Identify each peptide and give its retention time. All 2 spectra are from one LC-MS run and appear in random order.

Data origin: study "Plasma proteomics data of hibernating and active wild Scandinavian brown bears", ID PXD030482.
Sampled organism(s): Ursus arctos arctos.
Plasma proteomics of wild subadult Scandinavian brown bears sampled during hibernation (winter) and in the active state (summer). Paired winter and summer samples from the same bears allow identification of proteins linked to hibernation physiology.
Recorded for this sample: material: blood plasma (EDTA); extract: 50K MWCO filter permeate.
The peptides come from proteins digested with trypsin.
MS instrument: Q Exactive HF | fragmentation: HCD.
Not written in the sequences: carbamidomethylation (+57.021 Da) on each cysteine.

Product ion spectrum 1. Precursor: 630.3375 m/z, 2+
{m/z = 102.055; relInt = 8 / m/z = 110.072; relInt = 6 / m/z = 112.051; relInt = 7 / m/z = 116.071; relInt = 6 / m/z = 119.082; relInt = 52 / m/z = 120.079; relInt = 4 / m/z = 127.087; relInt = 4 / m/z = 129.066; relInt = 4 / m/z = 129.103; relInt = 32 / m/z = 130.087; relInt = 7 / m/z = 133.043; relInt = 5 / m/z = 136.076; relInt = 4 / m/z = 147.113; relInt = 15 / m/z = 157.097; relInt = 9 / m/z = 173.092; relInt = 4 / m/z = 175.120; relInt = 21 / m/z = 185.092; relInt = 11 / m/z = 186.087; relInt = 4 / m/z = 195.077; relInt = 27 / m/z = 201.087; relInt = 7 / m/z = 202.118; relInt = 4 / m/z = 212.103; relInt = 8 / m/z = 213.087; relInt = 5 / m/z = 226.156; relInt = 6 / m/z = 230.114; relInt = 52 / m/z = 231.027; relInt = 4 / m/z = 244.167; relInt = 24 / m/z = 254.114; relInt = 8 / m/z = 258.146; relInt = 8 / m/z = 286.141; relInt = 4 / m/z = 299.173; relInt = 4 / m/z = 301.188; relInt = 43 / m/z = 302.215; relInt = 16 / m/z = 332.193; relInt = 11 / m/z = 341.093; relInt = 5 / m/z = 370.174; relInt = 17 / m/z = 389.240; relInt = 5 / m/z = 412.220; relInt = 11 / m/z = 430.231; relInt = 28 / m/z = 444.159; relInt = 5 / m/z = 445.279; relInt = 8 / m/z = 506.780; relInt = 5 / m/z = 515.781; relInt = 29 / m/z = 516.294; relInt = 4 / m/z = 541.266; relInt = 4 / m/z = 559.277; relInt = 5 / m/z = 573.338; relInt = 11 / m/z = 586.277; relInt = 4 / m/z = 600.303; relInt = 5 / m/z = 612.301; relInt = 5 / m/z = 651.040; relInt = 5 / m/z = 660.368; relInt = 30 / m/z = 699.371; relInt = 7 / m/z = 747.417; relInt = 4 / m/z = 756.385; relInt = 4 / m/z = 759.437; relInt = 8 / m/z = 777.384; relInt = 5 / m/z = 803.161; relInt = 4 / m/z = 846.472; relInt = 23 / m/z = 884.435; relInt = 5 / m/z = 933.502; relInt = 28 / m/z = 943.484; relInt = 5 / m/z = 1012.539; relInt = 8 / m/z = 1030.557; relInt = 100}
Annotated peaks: y1 +K (147.113); y3 +GQ (332.193); y4 +L (445.279); y6 +GA (573.338); y7 +S (660.368); y8 +V (759.437); y9 +S (846.472); y10 +S (933.502); y11 +P (1030.557); y11++ (515.781); b2 +TQ (230.114); b6 (600.303); y1-H2O (129.103); y1-NH3 (130.087); y2-NH3 (258.146); y11-H2O (1012.539); y11-H2O++ (506.780); b2-H2O (212.103); b2-NH3 (213.087); a2 (202.118); a3 (299.173); internal-GA (129.066); internal-PS-CO (157.097); internal-PS (185.092); internal-GQ (186.087)
First choice: TQPSSVSGALGQK - secure
Eluted at 20.5 min

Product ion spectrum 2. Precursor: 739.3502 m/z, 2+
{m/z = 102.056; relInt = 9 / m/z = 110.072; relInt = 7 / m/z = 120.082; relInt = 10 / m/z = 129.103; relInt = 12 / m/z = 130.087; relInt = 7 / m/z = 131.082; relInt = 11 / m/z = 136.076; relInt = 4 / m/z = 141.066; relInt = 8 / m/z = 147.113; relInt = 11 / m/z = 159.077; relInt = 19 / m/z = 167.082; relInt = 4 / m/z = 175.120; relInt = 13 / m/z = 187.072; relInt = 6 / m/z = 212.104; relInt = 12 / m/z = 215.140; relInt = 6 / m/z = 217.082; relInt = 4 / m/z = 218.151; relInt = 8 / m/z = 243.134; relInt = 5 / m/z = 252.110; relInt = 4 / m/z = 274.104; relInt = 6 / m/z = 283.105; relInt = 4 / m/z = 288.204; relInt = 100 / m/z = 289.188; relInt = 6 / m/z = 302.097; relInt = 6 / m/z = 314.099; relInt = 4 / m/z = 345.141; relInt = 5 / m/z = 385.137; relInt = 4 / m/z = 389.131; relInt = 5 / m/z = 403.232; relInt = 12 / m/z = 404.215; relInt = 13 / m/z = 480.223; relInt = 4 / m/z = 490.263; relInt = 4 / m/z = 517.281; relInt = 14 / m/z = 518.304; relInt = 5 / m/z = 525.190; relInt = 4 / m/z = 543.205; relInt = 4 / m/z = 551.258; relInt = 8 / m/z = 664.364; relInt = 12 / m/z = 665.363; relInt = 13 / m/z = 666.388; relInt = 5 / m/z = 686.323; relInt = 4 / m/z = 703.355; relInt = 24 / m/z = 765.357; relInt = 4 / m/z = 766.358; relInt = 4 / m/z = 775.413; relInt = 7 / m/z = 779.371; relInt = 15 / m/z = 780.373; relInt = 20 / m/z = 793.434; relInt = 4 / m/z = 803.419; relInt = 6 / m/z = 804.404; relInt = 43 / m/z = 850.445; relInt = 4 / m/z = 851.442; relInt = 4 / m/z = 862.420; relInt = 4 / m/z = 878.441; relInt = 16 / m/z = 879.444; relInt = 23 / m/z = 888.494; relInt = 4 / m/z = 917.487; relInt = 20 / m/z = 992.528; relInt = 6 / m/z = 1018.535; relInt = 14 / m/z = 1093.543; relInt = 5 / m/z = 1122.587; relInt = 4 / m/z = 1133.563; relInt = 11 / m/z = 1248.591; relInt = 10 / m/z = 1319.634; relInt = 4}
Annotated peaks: y1 +R (175.120); y2 +L (288.204); y3 +N(deam) (403.232); y5 +WN (703.355); y6 +T (804.404); y7 +L (917.487); y8 +T (1018.535); y9 +D (1133.563); y10 +D (1248.591); y11 +A (1319.634); b2 +AS (159.077); b4 +AD (345.141); y5-NH3 (686.323); b2-H2O (141.066); b3-H2O (212.104); b6-H2O (543.205); a2 (131.082); internal-AD (187.072); internal-TL (215.140); internal-DT (217.082); internal-SAD (274.104); internal-ADD (302.097); internal-SADD (389.131)
First choice: ASADDTLTWNN(deam)LR - secure
Eluted at 31.9 min